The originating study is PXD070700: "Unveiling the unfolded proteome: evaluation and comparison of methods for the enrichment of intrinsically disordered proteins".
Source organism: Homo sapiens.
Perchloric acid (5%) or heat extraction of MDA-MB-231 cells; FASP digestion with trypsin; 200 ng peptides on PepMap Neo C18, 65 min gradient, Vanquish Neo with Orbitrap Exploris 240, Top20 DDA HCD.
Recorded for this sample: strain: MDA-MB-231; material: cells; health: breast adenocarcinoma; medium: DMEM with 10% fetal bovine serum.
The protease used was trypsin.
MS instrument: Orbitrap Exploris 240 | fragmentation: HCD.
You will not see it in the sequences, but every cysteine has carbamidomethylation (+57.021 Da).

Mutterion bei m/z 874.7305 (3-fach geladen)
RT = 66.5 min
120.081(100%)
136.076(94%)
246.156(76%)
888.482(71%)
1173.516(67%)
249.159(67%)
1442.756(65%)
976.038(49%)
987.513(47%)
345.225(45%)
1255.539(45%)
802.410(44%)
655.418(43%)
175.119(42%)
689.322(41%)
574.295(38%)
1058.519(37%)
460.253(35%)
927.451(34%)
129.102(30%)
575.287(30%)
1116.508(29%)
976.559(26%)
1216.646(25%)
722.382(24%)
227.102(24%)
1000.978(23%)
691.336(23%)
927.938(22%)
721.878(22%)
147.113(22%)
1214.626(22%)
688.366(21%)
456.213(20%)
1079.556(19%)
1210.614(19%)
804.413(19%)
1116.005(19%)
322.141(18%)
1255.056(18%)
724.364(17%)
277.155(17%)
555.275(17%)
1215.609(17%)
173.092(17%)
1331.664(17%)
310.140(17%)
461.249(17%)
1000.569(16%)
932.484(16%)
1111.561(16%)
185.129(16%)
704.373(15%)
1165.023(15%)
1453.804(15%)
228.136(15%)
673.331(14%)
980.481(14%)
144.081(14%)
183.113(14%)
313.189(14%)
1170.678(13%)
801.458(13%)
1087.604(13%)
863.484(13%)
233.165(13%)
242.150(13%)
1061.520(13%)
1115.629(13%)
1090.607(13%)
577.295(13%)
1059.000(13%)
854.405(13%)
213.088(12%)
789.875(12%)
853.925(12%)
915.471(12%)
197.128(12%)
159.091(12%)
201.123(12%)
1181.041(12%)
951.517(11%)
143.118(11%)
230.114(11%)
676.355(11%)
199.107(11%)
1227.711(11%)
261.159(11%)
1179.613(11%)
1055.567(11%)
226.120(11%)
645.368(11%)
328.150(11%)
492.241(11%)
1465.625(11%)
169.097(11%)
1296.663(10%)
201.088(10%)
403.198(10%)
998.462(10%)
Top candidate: IYDDDFFQNLDGVANALDNVDAR plus a sodium ion in place of a proton (+21.982 Da), site not determined (prob. 90%)
From protein: Ubiquitin-like modifier-activating enzyme 1 (UBA1, P22314) | Protein's organism: Homo sapiens | Precursor neutral mass: 2621.170 Da
Annotated peaks: 120.081 imm F | 136.076 imm Y | 175.119 y1 | 228.136 GVA internal | 246.156 y2 | 249.159 a2 | 277.155 b2 | 460.253 y4 | 574.295 y5 | 689.322 y6 | 789.875 y15++ | 802.410 y7 | 927.451 y17++ | 1000.978 y18++ | 1058.519 y10 | 1116.005 y20++ | 1116.508 y20++ isotope | 1173.516 y21++ | 1214.626 y12 | 1255.056 y22++